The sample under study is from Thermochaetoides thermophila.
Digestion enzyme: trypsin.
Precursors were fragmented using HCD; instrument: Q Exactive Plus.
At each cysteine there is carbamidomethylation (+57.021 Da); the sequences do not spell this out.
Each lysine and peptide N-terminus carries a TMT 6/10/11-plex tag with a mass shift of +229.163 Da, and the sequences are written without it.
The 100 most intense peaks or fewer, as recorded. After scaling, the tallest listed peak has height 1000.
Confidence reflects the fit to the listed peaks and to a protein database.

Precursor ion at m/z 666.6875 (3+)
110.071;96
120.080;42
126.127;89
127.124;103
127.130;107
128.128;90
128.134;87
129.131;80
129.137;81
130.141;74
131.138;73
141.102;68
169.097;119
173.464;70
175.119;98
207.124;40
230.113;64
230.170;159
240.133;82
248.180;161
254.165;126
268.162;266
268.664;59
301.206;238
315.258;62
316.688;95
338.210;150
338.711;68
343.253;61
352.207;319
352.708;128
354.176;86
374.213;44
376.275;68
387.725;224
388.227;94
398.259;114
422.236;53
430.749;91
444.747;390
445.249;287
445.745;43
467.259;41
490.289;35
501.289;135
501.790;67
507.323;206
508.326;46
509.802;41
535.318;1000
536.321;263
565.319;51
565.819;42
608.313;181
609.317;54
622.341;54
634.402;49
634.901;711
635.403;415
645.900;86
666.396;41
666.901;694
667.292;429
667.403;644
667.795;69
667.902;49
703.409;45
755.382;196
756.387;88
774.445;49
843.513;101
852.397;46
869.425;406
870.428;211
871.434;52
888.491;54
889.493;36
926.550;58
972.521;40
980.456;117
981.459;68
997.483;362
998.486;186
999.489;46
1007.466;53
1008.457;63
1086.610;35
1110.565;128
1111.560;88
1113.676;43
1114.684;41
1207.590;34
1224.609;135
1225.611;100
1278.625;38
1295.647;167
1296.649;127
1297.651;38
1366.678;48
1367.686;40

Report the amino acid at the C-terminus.
Arginine, R.

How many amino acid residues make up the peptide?
It has 16 residues.

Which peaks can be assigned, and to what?
175.119 (y1), 374.213 (y3), 608.313 (y5), 755.382 (y6), 869.425 (y7), 997.483 (y8), 1110.565 (y9), 1224.609 (y10), 1295.647 (y11), 1366.678 (y12), 301.206 (b1), 398.259 (b2), 535.318 (b3), 268.162 (b3++), 316.688 (b4++), 703.409 (b5), 352.207 (b5++), 774.445 (b6), 387.725 (b6++), 888.491 (b7), 444.747 (b7++), 501.289 (b8++), 565.319 (b9++), 622.341 (b10++), 852.397 (y7-NH3), 980.456 (y8-NH3), 1207.590 (y10-NH3), 1278.625 (y11-NH3), 507.323 (a3), 141.102 (int PA-CO), 169.097 (int PA), 240.133 (int PAA), 354.176 (int PAAN), 467.259 (int PAANL), 110.071 (immonium H), 120.080 (immonium F), 230.170 (tag ion), 126.127 (reporter), 127.124 (reporter), 127.130 (reporter), 128.128 (reporter), 128.134 (reporter), 129.131 (reporter), 129.137 (reporter), 130.141 (reporter), 131.138 (reporter), 268.664 (b3++ isotope), 352.708 (b5++ isotope), 388.227 (b6++ isotope), 445.249 (b7++ isotope), 501.790 (b8++ isotope), 508.326 (a3 isotope), 536.321 (b3 isotope), 565.819 (b9++ isotope), 609.317 (y5 isotope), 756.387 (y6 isotope), 870.428 (y7 isotope), 871.434 (y7 2nd isotope), 889.493 (b7 isotope), 981.459 (y8-NH3 isotope), 998.486 (y8 isotope), 999.489 (y8 2nd isotope), 1111.560 (y9 isotope), 1225.611 (y10 isotope), 1296.649 (y11 isotope), 1297.651 (y11 2nd isotope), 1367.686 (y12 isotope)

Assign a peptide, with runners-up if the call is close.
APHPAANLQNFYAAQR, 99%